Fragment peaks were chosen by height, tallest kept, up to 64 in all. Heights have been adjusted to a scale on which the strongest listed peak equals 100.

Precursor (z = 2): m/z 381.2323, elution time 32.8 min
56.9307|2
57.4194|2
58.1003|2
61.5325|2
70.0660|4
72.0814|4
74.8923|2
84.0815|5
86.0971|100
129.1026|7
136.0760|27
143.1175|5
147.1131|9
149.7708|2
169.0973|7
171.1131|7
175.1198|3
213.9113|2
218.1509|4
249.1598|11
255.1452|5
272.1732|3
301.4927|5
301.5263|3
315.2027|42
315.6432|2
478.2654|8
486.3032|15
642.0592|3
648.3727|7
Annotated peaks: 70.0660 = immonium P, 84.0815 = immonium K-NH3, 86.0971 = immonium L/I, 129.1026 = y1-H2O, 136.0760 = immonium Y, 143.1175 = a2, 147.1131 = y1, 169.0973 = internal PA, 171.1131 = b2, 218.1509 = y2, 315.2027 = y3, 478.2654 = y4, 648.3727 = y6
Putative peptide: LGLYPAK
Conf.: 99%
Formula: C37H60N8O9 | Precursor mass error: +2.3 ppm | Matched intensity: 77% | Organism: Streptomyces peucetius | Neutral mass: 760.450 Da

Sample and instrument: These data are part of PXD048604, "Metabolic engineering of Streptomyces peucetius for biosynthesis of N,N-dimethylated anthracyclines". The sample comes from Streptomyces peucetius subsp. caesius. The enzyme used for digestion was trypsin. MS/MS on Q Exactive HF, fragmentation by HCD.